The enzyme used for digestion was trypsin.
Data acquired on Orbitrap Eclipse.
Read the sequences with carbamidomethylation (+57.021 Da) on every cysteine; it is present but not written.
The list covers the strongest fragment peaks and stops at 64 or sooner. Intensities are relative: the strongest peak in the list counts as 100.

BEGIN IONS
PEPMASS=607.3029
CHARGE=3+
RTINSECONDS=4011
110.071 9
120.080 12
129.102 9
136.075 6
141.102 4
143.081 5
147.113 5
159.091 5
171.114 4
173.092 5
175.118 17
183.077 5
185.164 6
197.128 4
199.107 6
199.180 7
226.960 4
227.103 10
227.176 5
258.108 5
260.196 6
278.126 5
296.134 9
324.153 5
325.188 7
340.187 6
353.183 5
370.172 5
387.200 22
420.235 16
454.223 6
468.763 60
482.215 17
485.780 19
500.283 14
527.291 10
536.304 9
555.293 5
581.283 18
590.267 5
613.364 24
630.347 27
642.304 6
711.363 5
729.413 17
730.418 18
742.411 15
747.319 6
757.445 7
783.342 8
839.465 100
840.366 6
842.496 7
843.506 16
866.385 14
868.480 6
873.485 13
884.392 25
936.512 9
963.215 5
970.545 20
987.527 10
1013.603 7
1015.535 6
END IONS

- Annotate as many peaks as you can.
  110.071 imm(H)
159.091 imm(W)
171.114 TP-CO internal
175.118 y1
199.107 TP internal
199.180 LL-CO internal
227.103 PE internal
227.176 LL internal
278.126 b3-H2O
296.134 b3
324.153 PPE internal
340.187 PEL internal
370.172 y3-NH3
387.200 y3
420.235 y7 2+
454.223 a4
468.763 y8 2+
482.215 b4
500.283 y4
581.283 b5
613.364 y5
742.411 y6
783.342 b7
839.465 y7
866.385 b8-H2O
884.392 b8
936.512 y8

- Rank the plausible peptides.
  ASHWVSDTPPELLPDR (0.99)

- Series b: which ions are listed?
  b3, b4, b5, b7 and b8.

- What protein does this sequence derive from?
  Transmembrane protein (TGME49_293430, A0A125YHH8), residues 194 to 209.

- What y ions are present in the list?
  y1, y3, y4, y5, y6, y7 and y8.